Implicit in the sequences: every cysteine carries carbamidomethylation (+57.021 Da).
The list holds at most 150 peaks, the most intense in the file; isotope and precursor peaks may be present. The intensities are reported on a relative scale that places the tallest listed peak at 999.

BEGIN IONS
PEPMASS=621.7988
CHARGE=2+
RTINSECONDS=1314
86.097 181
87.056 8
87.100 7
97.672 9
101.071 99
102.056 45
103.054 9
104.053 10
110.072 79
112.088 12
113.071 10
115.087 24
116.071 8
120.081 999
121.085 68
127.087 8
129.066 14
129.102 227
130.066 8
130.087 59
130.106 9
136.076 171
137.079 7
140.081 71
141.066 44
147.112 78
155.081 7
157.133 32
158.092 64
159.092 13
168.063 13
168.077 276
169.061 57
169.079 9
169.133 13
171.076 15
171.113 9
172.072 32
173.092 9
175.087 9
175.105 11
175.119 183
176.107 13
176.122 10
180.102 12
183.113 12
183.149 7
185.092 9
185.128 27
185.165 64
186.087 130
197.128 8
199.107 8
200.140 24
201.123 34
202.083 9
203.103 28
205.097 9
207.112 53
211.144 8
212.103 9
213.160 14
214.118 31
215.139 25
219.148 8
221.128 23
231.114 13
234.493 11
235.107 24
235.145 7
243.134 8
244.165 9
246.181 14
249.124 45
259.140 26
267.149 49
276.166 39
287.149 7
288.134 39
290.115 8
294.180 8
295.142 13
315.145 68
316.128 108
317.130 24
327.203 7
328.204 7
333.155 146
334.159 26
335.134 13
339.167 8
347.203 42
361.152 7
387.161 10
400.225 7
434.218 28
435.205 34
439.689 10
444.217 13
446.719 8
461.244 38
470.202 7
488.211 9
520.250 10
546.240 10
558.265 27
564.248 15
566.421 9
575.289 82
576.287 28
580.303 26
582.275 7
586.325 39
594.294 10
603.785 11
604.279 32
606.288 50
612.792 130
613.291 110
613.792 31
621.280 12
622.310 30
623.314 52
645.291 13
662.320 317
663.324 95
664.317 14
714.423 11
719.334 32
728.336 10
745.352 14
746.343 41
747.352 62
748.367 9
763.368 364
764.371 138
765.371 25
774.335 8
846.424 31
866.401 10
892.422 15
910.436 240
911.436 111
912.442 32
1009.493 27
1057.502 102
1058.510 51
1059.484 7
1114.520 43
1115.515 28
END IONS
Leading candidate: QGFFTSNNATR (99%)
Modifications: none; Calculated mass: 1241.5789 Da; Mass error: +3.3 ppm; Bonds covered: 10 of 10; Species: Homo sapiens; Observed mass: 1241.583 Da; Residues whose order the peaks leave open: none
Peak annotations:
y1: 175.119
y2: 276.166
y3: 347.203
y4: 461.244
y5: 575.289
y6: 662.320
y7: 763.368
y8: 910.436
y9: 1057.502
y10: 1114.520
b2: 186.087
b3: 333.155
y2-NH3: 259.140
y4-NH3: 444.217
y5-NH3: 558.265
y6-NH3: 645.291
y7-H2O: 745.352
y7-NH3: 746.343
y8-H2O: 892.422
y8-H2O²⁺: 446.719
y9-H2O²⁺: 520.250
b2-H2O: 168.077
b2-NH3: 169.061
b3-H2O: 315.145
b3-NH3: 316.128
b5-NH3: 564.248
a1: 101.071
a2: 158.092
prec-H2O²⁺: 612.792
AT-H2O internal: 155.081
AT internal: 173.092
SN internal: 202.083
GF internal: 205.097
FT-CO internal: 221.128
FT-H2O internal: 231.114
FT internal: 249.124
FF-CO internal: 267.149
FF internal: 295.142
SNNA internal: 387.161
N immonium: 87.056
R-NH3 immonium: 112.088
F immonium: 120.081
F immonium 13C: 121.085
b2-H2O 13C: 169.079
y1 13C: 176.122
b3-NH3 13C: 317.130
b3 13C: 334.159
prec-H2O²⁺ 13C: 613.291
prec-H2O²⁺ 13C2: 613.792
y6 13C: 663.324
y7 13C: 764.371
y7 13C2: 765.371
y8 13C: 911.436
y8 13C2: 912.442
y9 13C: 1058.510
y10 13C: 1115.515

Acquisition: Sampled organism(s): Homo sapiens. Recorded for this sample: material: lung tissue; clinical group: lung squamous cell carcinoma tumor; method: label-free LC-MS/MS, Q Exactive, basic reversed-phase fractionation; fraction: bRPLC fraction 02. The peptide ions were fragmented by HCD.